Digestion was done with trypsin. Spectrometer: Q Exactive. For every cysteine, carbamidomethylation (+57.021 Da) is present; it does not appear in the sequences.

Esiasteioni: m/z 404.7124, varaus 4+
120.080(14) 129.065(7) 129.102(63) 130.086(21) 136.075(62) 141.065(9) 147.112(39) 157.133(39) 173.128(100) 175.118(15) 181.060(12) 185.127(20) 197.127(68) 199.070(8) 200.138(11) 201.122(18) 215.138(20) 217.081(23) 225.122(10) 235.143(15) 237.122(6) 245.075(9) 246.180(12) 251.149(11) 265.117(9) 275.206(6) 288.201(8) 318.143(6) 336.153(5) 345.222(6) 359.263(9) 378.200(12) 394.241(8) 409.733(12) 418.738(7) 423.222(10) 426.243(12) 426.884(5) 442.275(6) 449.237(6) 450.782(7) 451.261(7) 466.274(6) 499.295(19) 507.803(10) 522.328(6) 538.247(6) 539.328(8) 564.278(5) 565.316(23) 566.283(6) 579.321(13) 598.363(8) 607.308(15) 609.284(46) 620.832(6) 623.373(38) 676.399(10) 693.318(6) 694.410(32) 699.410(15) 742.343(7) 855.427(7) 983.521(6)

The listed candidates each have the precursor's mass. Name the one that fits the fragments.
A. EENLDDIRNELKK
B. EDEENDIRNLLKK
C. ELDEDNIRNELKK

C, ELDEDNIRNELKK.

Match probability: 99%
Labelled peaks: 129.102: y1-H2O, 130.086: y1-NH3, 147.112: y1, 215.138: a2, 225.122: b2-H2O, 275.206: y2, 394.241: y6^2+, 450.782: y7^2+, 499.295: y8-NH3^2+, 507.803: y8^2+, 565.316: y9^2+, 620.832: y10-H2O^2+
Likely also present: YVIHTVGPVAR, charge 3, m/z 404.57; its peaks: 175.118: y1, 345.222: y3, 442.275: y4, 598.363: y6, 699.410: y7